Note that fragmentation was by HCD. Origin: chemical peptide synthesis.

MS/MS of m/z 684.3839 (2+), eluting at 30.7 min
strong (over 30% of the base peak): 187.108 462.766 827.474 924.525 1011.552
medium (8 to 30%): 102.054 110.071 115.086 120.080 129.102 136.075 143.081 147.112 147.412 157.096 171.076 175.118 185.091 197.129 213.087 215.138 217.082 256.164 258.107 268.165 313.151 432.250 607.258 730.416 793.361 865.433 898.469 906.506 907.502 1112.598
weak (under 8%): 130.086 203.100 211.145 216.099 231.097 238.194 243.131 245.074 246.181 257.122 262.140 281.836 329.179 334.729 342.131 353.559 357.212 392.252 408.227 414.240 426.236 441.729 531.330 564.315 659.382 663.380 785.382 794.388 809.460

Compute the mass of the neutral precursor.
1366.753 Da, the result of (m/z minus 1.00728) times 2.

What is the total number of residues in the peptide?
The peptide has 14 residues.

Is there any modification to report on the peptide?
Modifications to report: none.

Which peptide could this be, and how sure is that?
AALTSPPAQVAVSR (0.99)

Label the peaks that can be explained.
  924.525 y(9)
  462.766 y(9)²⁺
  1011.552 y(10)
  827.474 y(8)
  187.108 int VS
  1112.598 y(11)
  143.081 b(2)
  115.086 a(2)
  730.416 y(7)
  907.502 y(9)-NH3
  185.091 int SP
  256.164 b(3)
  432.250 y(4)
  906.506 y(9)-H2O
  215.138 int LT
  175.118 y(1)
  197.129 int LT-H2O
  157.096 int SP-CO
  414.240 y(8)²⁺
  564.315 int PPAQVA
  659.382 y(6)
  357.212 b(4)
  809.460 y(8)-H2O
  531.330 y(5)
  426.236 b(5)-H2O

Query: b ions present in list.
b2, b3 and b4.

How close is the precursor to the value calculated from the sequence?
Calc. m/z 684.3857, error -2.6 ppm.